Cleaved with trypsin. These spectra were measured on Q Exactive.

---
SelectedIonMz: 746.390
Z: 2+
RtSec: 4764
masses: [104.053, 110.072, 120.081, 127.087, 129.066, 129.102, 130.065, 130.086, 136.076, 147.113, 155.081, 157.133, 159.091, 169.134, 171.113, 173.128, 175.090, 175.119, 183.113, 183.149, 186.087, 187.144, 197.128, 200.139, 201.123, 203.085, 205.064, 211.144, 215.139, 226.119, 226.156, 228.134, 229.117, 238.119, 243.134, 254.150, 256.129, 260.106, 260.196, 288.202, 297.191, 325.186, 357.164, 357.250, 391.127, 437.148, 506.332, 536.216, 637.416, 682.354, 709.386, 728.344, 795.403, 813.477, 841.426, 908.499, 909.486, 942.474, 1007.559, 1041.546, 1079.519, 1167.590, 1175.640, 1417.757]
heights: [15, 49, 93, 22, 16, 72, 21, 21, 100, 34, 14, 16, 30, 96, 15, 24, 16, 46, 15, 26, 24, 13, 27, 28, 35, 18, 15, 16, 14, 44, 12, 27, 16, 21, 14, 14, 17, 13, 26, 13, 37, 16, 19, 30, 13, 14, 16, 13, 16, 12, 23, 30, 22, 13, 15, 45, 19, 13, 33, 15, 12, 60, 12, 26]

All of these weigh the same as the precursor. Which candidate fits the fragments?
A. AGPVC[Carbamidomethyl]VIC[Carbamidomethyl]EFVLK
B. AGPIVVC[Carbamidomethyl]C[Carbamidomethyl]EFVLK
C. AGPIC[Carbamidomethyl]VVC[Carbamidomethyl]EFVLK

A, sequence AGPVC[Carbamidomethyl]VIC[Carbamidomethyl]EFVLK.

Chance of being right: 0.99
Fragment matches: 120.081 immonium F, 129.102 y1-H2O, 1167.590 y9, 908.499 y7, 226.119 b3, 297.191 a4, 147.113 y1, 1007.559 y8, 260.196 y2, 795.403 y6, 130.086 y1-NH3, 506.332 y4, 129.066 b2, 325.186 b4, 254.150 int. GPV, 437.148 int. C[Carbamidomethyl]EF, 536.216 int. C[Carbamidomethyl]EFV, 682.354 y11^2